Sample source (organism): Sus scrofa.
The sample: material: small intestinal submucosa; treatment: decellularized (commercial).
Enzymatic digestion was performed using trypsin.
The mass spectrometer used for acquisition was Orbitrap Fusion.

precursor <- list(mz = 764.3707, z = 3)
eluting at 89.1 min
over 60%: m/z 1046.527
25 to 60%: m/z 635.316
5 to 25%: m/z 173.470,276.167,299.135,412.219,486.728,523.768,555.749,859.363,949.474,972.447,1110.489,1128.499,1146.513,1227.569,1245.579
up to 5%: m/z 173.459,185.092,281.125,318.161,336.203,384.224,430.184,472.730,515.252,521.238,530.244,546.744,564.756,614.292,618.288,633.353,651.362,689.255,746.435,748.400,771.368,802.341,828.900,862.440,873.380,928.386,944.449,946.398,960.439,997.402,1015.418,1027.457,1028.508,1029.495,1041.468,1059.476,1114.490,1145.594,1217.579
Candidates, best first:
1. VVHC(+47.98)SDLGLSSVPSNIPFDTR, probability 85%
2. other, probability 15%
Modified residues: trioxidation on C4
Error: +0.1 ppm
Matched intensity: 85%
Backbone bonds with an ion: 13 of 20
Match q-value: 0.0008
Source protein: Asporin (ASPN, A0A8D1VZA0)
Location: 75-95
Marked peaks: 185.092 = int PS, 276.167 = y2, 281.125 = int PSN-18, 299.135 = int PSN, 318.161 = y5(2+), 336.203 = b3, 412.219 = int PSNI, 430.184 = b8(2+), 486.728 = b9(2+), 515.252 = y9-17(2+), 521.238 = y4-17, 523.768 = y9(2+), 530.244 = b10(2+), 564.756 = b11-18(2+), 614.292 = b12-18(2+), 618.288 = y5-17, 635.316 = y5, 689.255 = b6, 748.400 = y6, 802.341 = b7, 828.900 = b16(2+), 859.363 = b8, 862.440 = y7, 944.449 = a9, 949.474 = y8, 972.447 = b9, 1028.508 = y9-18, 1029.495 = y9-17, 1041.468 = b10-18, 1046.527 = y9, 1059.476 = b10, 1128.499 = b11-18, 1145.594 = y10, 1146.513 = b11, 1217.579 = a12, 1227.569 = b12-18, 1245.579 = b12